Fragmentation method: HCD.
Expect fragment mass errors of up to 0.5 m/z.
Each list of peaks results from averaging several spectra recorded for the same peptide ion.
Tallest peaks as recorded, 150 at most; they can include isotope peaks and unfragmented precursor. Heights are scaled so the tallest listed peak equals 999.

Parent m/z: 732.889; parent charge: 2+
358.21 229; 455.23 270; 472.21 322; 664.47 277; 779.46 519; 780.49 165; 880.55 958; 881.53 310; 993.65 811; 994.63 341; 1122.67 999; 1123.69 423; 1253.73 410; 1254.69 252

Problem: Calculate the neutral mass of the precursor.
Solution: Take the m/z, subtract 1.00728, multiply what remains by 2, and you get 1463.763 Da.

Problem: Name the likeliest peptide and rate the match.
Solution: NPMELTDVADLL(+6.02)K (99%)

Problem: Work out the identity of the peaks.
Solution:
y10 1122.67
y8 880.55
y9 993.65
y7 779.46
y10 isotope 1123.69
y11 1253.73
y9 isotope 994.63
b4 472.21
y8 isotope 881.53
y6 664.47
b4-NH3 455.23
y11 isotope 1254.69
y7 isotope 780.49

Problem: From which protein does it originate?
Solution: Aspartate--tRNA ligase (aspS, P21889), residues 288 to 300.

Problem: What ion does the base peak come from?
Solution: The peak at m/z 1122.67 is assigned to y10, which represents the last 10 residues (ELTDVADLLK), charge 1+.

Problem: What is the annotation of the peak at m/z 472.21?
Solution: m/z: 472.21 | Ion: b4 | Description: the first 4 residues (NPME), charge 1+